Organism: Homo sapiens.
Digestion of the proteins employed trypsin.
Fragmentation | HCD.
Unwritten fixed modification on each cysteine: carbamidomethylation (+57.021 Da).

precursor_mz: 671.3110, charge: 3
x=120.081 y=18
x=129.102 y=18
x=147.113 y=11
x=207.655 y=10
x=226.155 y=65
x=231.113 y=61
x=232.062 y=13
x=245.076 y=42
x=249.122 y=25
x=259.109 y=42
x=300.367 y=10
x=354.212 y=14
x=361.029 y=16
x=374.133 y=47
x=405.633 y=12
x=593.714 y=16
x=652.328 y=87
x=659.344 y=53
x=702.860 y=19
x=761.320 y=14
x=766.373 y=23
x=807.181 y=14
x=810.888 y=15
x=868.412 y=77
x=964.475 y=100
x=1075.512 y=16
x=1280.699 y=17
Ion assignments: 147.113 y1 +K; 652.328 y6; 766.373 y7 +N; 964.475 y9 +PT; 659.344 y12 2+ +PKQ; 702.860 y13 2+ +S; 868.412 y16 2+ +DES; 129.102 y1-H2O; 1075.512 y10-NH3; 259.109 b2-H2O; 374.133 b3-H2O; 249.122 a2; 226.155 internal-PK; 245.076 internal-DE; 354.212 internal-PKQ; 120.081 imm. F
Leading candidate: EFDESSPKQPTNPYASSK (prob. 90%)
Modifications: none
Chemical formula: C87H130N22O33
Share of listed intensity explained: 77%
Backbone bonds with an ion: 7 of 17
Protein: dTDP-D-glucose 4,6-dehydratase (TGDS, O95455)
Position in protein: 153-170
Organism: Homo sapiens
Observed mass: 2010.911 Da
Order not fixed by the main ion series: E1-F2, D3-S5, P7-Q9, P10-T11, P13-S17